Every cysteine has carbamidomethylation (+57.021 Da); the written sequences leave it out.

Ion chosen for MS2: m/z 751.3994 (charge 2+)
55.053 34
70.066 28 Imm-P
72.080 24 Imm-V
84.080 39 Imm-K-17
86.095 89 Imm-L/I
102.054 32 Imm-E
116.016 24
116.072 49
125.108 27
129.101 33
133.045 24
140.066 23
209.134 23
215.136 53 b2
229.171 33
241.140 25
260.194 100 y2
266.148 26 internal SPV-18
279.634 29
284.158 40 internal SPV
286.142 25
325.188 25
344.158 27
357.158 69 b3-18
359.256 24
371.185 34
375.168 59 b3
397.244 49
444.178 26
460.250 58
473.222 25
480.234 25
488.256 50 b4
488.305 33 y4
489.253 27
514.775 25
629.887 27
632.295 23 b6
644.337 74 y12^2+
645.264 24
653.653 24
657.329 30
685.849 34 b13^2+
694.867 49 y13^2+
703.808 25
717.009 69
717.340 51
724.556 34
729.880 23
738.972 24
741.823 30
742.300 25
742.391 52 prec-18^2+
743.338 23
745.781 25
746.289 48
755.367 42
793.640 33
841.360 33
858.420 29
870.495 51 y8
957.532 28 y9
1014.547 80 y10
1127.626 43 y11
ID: LTCIGSPVADEVKI
Posterior probability: 0.99
Runners-up: none
Mods: only the fixed ones
Molecular formula: C65H112N16O22S
Calculated monoisotopic mass: 1500.7858 Da
Matched intensity: 45%
Bond coverage: 9 of 13
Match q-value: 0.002
From protein: (2Fe-2S)-binding protein (fdx, I3R8W4)
Position in protein: 101-114
Organism: Haloferax mediterranei
Peptide ends: one end was not made by the enzyme
Order taken from the database: P7-D10, E11-V12

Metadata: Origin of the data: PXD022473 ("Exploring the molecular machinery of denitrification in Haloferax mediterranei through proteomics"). Species of origin: Haloferax mediterranei ATCC 33500. Recorded for this sample: strain: R-4 (ATCC 33500); material: membrane fraction (detergent micelles); genotype: wild type; treatment: anaerobic with 50 mM nitrate (denitrifying); time: 6 days anaerobic incubation; medium: 20% salt water with 0.5% yeast extract; extract: Triton X-100 solubilised membrane proteins; method: reversed-phase peptide LC, positive ESI QTOF, Auto MS/MS. Proteins were subjected to digestion with trypsin. Tandem mass spectra were obtained by CID.